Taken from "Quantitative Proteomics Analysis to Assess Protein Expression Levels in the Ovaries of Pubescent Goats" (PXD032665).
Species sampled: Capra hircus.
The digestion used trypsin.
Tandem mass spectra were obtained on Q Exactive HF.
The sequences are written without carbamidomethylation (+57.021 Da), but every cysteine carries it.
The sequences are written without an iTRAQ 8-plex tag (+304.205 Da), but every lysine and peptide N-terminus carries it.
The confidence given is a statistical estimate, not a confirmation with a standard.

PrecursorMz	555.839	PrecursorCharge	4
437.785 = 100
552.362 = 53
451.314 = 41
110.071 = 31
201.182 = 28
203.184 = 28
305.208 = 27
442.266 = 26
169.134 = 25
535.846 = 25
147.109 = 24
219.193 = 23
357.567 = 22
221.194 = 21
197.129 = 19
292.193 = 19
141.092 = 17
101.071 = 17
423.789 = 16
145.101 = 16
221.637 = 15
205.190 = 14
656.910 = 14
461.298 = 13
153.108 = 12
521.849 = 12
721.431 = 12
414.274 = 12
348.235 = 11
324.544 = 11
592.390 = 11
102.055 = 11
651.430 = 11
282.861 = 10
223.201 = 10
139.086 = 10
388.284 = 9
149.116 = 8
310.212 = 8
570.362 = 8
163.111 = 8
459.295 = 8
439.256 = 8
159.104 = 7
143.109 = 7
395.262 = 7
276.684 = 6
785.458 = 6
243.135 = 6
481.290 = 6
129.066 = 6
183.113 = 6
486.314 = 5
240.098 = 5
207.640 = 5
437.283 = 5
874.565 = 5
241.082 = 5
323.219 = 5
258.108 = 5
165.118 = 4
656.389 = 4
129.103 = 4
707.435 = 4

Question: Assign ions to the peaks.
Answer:
451.314,y1
552.362,y2
276.684,y2^2
651.430,y3
442.266,b1
221.637,b1^2
874.565,b2
437.785,b2^2
292.193,b2^3
486.314,b3^2
324.544,b3^3
535.846,b4^2
357.567,b4^3
592.390,b5^2
395.262,b5^3
656.910,b6^2
721.431,b7^2
481.290,b7^3
785.458,b8^2
414.274,a1
169.134,PV-CO internal
197.129,PV internal
240.098,EQ-H2O internal
258.108,EQ internal
310.212,PVL internal
101.071,immonium Q
102.055,immonium E
110.071,immonium H
305.208,intact tag

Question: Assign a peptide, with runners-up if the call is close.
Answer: HKPVLEEQVTK - 0.99

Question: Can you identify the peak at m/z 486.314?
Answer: Peak at m/z 486.314, assigned b3^2: the first 3 residues (HKP), charge 2+.

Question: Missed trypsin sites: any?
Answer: Count: 0.

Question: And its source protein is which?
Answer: Kinectin 1 (KTN1, A0A452G2D4), residues 121 to 131; it is shared, with other genes numbering 10.

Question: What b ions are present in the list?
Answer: b1, b2, b3, b4, b5, b6, b7 and b8.